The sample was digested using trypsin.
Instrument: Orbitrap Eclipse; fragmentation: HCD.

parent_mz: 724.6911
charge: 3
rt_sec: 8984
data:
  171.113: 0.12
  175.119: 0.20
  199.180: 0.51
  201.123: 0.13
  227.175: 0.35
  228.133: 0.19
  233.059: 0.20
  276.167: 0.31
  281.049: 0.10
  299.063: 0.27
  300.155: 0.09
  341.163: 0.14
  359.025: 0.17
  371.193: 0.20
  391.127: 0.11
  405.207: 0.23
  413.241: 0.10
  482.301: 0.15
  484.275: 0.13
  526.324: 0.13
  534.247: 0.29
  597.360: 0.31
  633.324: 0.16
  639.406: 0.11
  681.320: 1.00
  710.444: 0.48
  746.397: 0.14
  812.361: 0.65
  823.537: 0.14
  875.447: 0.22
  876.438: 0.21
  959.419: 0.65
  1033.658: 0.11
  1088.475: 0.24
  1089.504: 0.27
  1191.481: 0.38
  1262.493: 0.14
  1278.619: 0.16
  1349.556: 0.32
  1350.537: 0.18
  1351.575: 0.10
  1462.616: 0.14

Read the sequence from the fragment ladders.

The uncharged mass of the precursor at m/z 724.6911 (3+) is 2171.051 Da.

The y-ion series, read from the C-terminus, with a start of 19.018 (water plus a proton):
y1 175.119: +156.101 = R
y2 276.167: +101.048 = T
y3 405.207: +129.040 = E
y4 534.247: +129.040 = E
y5 681.320: +147.073 = F
y6 812.361: +131.041 = M
y7 959.419: +147.058 = F
y8 1088.475: +129.056 = E
y9 1191.481: +103.006 = C
y11 1349.556: +158.075 = perhaps A + S, or G + T (order unknown)
From: last y ion; to: whole peptide (MH+); difference: 822.50 = unidentified residues

Reading from the N-terminal end, the b series starts at a proton (1.007):
b2 227.175: +226.168 = maybe L/I + L/I
b? 526.324: +299.149 = perhaps L/I + W (order unknown)
b? 639.406: +113.082 = L/I
b? 710.444: +71.038 = A
b? 823.537: +113.093 = L/I

So far the sequence reads {226.168}{299.149}LAL{158.075}CEFMFEETR, with masses in place of the unread parts. Mass does not tell L from I, so L stands for either.

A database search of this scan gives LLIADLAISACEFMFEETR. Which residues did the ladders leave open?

LL weighs 226.168, for the gap of 226.168.
IAD weighs 299.148, for the gap of 299.149.
SA weighs 158.069, for the gap of 158.075.
The whole peptide comes to 2171.064 Da, against 2171.051 measured.

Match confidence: firm
Annotated peaks: 681.32 y5; 812.36 y6; 959.42 y7; 199.18 a2; 710.44 b7; 1191.48 y9; 227.18 b2; 1349.56 y11; 276.17 y2; 534.25 y4; 1088.48 y8; 405.21 y3; 233.06 CE internal; 371.19 ADLA internal; 175.12 y1; 1262.49 y10; 341.16 y5^2; 1462.62 y12; 823.54 b8; 201.12 IS internal; 526.32 b5; 639.41 b6; 391.13 SACE internal; 413.24 LIAD internal; 300.16 IAD internal